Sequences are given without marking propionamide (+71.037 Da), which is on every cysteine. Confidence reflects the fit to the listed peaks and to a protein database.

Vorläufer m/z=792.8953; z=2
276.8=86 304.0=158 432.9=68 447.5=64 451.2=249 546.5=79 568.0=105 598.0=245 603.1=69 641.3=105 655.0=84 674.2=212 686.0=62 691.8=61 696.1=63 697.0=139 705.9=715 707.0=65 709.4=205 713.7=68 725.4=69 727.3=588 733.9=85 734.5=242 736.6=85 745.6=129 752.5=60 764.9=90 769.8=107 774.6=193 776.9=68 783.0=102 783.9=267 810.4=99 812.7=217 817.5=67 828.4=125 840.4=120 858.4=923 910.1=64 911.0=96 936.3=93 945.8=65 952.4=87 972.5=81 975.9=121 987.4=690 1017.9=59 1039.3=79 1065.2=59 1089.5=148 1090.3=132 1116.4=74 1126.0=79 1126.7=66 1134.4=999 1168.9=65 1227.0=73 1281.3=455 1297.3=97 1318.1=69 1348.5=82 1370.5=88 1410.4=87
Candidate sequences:
1. LTEDSKAIEFFEGV, high, 99%
Modifications: none
Bonds covered: 11 of 13
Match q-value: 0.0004
Taxon: Eubacterium maltosivorans
Peak labels:
y3 304.0
y4 451.2
y5 598.0
y6 727.3
y9 1039.3
y10 1126.7
y12 1370.5
y12++ 686.0
y13++ 736.6
b6 674.2
b8 858.4
b9 987.4
b10 1134.4
b11 1281.3
b11++ 641.3
b12 1410.4
b12++ 705.9
b13++ 734.5
b10-H2O 1116.4
y7 or b8-H2O 840.4
prec-H2O++ 783.9

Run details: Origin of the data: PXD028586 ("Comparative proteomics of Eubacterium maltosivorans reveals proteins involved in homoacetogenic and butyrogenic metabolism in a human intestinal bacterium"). Origin (species): Eubacterium maltosivorans. Conditions of this sample: material: cells; time: late exponential phase. The proteins were cleaved with trypsin. Instrument: LTQ Orbitrap; fragmentation: CID. Expect fragment mass errors of up to 0.5 m/z.